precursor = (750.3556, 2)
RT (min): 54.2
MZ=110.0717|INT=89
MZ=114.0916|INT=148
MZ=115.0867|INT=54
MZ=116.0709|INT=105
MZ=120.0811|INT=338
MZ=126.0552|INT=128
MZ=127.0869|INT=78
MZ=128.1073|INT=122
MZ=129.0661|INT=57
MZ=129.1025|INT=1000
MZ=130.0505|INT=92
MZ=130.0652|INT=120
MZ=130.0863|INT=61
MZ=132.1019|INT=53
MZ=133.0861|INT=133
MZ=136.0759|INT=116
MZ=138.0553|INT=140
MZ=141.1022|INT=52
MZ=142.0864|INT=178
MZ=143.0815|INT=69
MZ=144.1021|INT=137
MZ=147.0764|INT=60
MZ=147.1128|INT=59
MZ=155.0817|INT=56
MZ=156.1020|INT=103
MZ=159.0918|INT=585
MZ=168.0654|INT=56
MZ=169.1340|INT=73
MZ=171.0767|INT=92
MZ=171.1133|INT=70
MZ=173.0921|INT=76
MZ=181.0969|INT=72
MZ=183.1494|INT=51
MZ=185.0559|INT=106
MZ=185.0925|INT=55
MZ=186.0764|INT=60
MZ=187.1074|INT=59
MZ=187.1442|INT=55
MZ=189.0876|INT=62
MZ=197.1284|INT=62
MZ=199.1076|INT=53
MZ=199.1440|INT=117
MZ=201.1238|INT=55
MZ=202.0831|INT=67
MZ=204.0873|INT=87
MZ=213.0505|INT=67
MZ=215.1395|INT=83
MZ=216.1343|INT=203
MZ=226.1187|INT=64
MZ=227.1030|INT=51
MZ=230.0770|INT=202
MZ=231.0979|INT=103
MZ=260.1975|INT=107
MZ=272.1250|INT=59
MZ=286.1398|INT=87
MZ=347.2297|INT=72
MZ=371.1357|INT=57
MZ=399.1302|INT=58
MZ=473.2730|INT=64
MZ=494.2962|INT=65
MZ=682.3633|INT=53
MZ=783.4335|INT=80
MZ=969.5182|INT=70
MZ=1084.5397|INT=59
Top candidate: DNWDSVTSTFSKL [confident, 99%]
Modified residues: none | Calculated mass: 1498.6940 Da | Mass error: +1.8 ppm | Protein match: Apolipoprotein A-I (APOA1, P02647) | Location: 72-84 | Taxon: Homo sapiens | Neutral mass: 1498.697 Da
Annotation: {"y(1)": 132.1019, "y(2)": 260.1975, "y(3)": 347.2297, "y(4)": 494.2962, "y(7)": 783.4335, "y(9)": 969.5182, "y(10)": 1084.5397, "b(2)": 230.0770, "y(1)-H2O": 114.0916, "b(2)-NH3": 213.0505, "b(3)-NH3": 399.1302, "a(2)": 202.0831, "immonium F": 120.0811, "immonium W": 159.0918}

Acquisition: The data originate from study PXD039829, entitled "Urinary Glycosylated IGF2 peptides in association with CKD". Sample: Homo sapiens. The spectra come from peptides that were not subjected to protease digestion.